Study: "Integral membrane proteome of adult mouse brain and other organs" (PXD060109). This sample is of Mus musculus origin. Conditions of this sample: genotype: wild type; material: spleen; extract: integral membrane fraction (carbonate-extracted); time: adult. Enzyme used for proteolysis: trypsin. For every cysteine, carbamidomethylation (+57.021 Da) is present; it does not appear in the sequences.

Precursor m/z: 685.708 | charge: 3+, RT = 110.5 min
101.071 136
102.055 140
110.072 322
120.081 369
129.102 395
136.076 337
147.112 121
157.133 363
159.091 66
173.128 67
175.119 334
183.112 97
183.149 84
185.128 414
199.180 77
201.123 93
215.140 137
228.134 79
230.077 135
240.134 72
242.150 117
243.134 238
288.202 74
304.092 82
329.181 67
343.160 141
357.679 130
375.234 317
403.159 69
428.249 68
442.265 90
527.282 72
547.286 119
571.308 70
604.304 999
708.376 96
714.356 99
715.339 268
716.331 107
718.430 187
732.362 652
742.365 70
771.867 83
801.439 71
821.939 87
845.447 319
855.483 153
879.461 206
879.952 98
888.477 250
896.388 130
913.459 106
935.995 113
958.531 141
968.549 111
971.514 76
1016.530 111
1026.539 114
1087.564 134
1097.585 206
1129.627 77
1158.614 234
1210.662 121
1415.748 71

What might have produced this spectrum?
LAIDNLEKAELLQGGDSLR
ID confidence: very strong, 99%

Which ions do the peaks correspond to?
| m/z | ion |
|---|---|
| 175.119 | y1 |
| 288.202 | y2 |
| 375.234 | y3 |
| 547.286 | y5 |
| 604.304 | y6 |
| 732.362 | y7 |
| 845.447 | y8 |
| 958.531 | y9 |
| 1087.564 | y10 |
| 1158.614 | y11 |
| 1415.748 | y13 |
| 708.376 | y13^2 |
| 821.939 | y15^2 |
| 879.461 | y16^2 |
| 935.995 | y17^2 |
| 971.514 | y18^2 |
| 185.128 | b2 |
| 527.282 | b5 |
| 968.549 | b9 |
| 1097.585 | b10 |
| 1210.662 | b11 |
| 714.356 | y7-18 |
| 715.339 | y7-17 |
| 357.679 | y7-18^2 |
| 157.133 | a2 |
| 173.128 | int. SL-28 |
| 183.112 | int. SL-18 |
| 201.123 | int. SL |
| 215.140 | int. LE-28 |
| 228.134 | int. NL |
| 230.077 | int. DN |
| 242.150 | int. LQ |
| 243.134 | int. LE |
| 329.181 | int. EKA |
| 343.160 | int. IDN |
| 442.265 | int. LEKA |
| 101.071 | Imm-Q |
| 102.055 | Imm-E |

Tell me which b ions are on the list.
b2, b5, b9, b10 and b11.

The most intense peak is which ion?
The peak at m/z 604.304 is assigned to y6, which represents the last 6 residues (GGDSLR), charge 1+.

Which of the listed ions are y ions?
y1, y2, y3, y5, y6, y7, y8, y9, y10, y11, y13, y15, y16, y17 and y18.